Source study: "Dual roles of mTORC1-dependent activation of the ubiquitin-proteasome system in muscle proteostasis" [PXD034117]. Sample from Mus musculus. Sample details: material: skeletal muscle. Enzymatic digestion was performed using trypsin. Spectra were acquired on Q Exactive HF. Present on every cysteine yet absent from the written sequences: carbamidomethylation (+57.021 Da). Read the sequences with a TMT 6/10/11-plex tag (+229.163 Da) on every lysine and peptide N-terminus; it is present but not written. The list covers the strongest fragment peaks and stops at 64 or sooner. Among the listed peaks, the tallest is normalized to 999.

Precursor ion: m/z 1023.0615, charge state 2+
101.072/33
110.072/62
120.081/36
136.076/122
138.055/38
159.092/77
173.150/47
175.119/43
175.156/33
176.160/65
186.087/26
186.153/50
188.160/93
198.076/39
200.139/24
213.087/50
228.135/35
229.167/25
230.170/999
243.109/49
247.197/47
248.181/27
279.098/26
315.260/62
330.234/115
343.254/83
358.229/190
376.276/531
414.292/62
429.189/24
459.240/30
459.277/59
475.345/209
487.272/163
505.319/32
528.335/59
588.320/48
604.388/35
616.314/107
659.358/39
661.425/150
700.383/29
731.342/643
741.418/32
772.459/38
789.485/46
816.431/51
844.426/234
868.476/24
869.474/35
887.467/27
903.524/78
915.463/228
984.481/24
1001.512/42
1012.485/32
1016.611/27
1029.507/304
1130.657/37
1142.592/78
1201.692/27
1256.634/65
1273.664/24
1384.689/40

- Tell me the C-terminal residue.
  Residue: lysine (K).

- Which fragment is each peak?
  376.276 y1, 475.345 y2, 661.425 y3, 789.485 y4, 903.524 y5, 1016.611 y6, 1130.657 y7, 1201.692 y8, 358.229 b1, 487.272 b2, 616.314 b3, 731.342 b4, 844.426 b5, 915.463 b6, 1029.507 b7, 1142.592 b8, 1256.634 b9, 1384.689 b10, 772.459 y4-NH3, 1012.485 b7-NH3, 330.234 a1, 459.277 a2, 588.320 a3, 816.431 a5, 887.467 a6, 1001.512 a7, 186.087 internal AN, 200.139 internal NI-CO, 228.135 internal NI, 243.109 internal NQ, 429.189 internal NQW, 101.072 Imm-Q, 159.092 Imm-W, 230.170 intact tag

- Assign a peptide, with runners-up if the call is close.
  1. QEEDLANINQWVK (0.99)

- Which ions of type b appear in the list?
  b1, b2, b3, b4, b5, b6, b7, b8, b9 and b10.

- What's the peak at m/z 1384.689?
  The peak at m/z 1384.689 comes from b10, that is, the first 10 residues (QEEDLANINQ), charge 1+.